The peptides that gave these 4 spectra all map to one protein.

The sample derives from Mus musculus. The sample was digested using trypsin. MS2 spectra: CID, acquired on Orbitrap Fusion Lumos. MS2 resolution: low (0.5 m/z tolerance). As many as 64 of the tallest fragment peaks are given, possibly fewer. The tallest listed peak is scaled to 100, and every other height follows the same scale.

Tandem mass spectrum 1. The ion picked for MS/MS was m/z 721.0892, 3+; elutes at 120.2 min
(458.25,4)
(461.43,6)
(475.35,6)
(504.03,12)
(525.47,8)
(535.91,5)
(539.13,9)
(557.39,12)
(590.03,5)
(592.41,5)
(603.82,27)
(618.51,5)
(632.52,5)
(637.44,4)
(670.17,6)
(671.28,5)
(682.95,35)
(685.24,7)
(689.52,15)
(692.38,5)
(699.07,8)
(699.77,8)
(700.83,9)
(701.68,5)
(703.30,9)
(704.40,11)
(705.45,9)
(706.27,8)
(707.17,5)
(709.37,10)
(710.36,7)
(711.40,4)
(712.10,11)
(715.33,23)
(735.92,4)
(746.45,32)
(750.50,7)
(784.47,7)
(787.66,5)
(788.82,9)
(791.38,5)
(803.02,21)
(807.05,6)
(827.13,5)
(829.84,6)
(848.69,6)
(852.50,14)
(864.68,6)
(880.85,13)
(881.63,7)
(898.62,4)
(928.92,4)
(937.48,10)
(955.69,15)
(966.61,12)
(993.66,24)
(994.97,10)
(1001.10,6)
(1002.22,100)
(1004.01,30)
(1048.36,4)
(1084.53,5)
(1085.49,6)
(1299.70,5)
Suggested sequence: [TMT6plex]-GFK[TMT6plex]ASGAEGNNIVGLLR (99%)
Peak identities:
y4	458.25
b6^2+	504.03
y5	557.39
b8^2+	603.82
b9^2+	632.52
b10^2+	689.52
p-H2O^3+	715.33
b11^2+	746.45
y7	784.47
b3	791.38
b12^2+	803.02
b13^2+	852.50
y15^2+	864.68
b14^2+	880.85
y8	898.62
b15^2+	937.48
y9	955.69
y10	1084.53
y13	1299.70

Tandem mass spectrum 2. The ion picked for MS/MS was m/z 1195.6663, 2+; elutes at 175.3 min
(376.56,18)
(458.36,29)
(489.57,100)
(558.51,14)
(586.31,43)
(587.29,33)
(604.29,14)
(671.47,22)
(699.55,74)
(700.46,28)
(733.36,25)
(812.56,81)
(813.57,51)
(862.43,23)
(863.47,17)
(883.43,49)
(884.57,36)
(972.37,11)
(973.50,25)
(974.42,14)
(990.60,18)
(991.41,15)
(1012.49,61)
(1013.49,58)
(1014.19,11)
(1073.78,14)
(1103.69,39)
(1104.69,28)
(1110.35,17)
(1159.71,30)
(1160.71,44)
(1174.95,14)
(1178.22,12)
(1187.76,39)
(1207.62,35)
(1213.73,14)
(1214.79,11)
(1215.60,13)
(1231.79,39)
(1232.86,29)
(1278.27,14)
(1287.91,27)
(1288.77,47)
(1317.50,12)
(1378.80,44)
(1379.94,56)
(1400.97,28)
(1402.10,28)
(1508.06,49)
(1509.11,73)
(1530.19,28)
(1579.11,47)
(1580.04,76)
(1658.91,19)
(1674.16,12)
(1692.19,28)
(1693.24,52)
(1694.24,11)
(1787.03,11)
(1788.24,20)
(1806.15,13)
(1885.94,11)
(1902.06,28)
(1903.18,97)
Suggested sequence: [TMT6plex]-VEQILAEFQLQEEDLK[TMT6plex] (99%)
Peak identities:
y1	376.56
b2	458.36
y2	489.57
a3	558.51
b3	586.31
y3	604.29
a4	671.47
b4	699.55
b4 13C	700.46
y4	733.36
b5	812.56
b5 13C	813.57
y5	862.43
b6	883.43
y6-NH3	973.50
y6-NH3 13C	974.42
y6	990.60
b7	1012.49
y7	1103.69
y7 13C	1104.69
b8	1159.71
y8-H2O	1213.73
y8-H2O 13C	1214.79
y8	1231.79
y8 13C	1232.86
b9	1287.91
y9	1378.80
b10	1400.97
b10 13C	1402.10
y10	1508.06
y11	1579.11
y12	1692.19
b13	1787.03
b14	1902.06

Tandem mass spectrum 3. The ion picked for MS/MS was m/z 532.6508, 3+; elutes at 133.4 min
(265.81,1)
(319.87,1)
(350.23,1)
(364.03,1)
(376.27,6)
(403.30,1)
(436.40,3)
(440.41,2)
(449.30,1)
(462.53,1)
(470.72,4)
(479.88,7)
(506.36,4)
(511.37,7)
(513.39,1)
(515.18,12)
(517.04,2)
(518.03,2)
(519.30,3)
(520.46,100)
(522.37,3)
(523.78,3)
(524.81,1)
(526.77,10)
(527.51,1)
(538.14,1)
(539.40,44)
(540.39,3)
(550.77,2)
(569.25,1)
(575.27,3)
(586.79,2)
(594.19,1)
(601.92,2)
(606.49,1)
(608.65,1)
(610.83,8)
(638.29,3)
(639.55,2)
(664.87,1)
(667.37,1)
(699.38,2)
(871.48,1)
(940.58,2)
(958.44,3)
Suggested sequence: [TMT6plex]-ITVGVDGSVYK[TMT6plex] (99%)
Peak identities:
y1	376.27
b7^2+	436.40
b8-H2O^2+	470.72
b8^2+	479.88
a3	515.18
b9-H2O^2+	520.46
p-H2O^3+	526.77
y2	539.40
y2 13C	540.39
b10^2+	610.83
y3	638.29
b5	699.38
b7	871.48
b8	958.44

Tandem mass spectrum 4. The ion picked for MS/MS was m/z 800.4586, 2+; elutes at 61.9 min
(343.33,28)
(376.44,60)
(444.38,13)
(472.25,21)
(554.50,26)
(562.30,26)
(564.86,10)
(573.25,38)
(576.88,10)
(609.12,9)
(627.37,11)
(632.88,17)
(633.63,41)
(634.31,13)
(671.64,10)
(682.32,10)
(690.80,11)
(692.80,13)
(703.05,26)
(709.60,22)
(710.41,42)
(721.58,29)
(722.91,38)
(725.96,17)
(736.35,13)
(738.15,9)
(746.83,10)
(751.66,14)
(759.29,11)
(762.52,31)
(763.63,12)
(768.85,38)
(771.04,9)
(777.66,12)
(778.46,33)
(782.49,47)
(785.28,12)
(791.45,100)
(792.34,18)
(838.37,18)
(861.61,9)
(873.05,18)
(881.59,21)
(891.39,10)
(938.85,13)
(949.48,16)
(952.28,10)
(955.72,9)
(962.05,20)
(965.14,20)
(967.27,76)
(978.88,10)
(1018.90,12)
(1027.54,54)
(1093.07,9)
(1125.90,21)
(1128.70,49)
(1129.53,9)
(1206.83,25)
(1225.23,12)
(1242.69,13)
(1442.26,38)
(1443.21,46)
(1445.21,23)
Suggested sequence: [TMT6plex]-LETHQEASVK[TMT6plex] (99%)
Peak identities:
b1	343.33
y1	376.44
a2	444.38
b2	472.25
y3	562.30
y8^2+	564.86
b3	573.25
y4	633.63
a4	682.32
b4	710.41
y5	762.52
y5 13C	763.63
p-H2O^2+	791.45
b5	838.37
b6-H2O	949.48
b6	967.27
y7	1027.54
y8	1128.70
y8 13C	1129.53

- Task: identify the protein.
  Hexokinase-4 (Gck, P52792).

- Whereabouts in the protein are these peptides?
  VEQILAEFQLQEEDLK (16-31), LETHQEASVK (47-56), GFKASGAEGNNIVGLLR (170-186), ITVGVDGSVYK (404-414).

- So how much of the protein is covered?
  Together they cover 54 out of 465 residues (12%).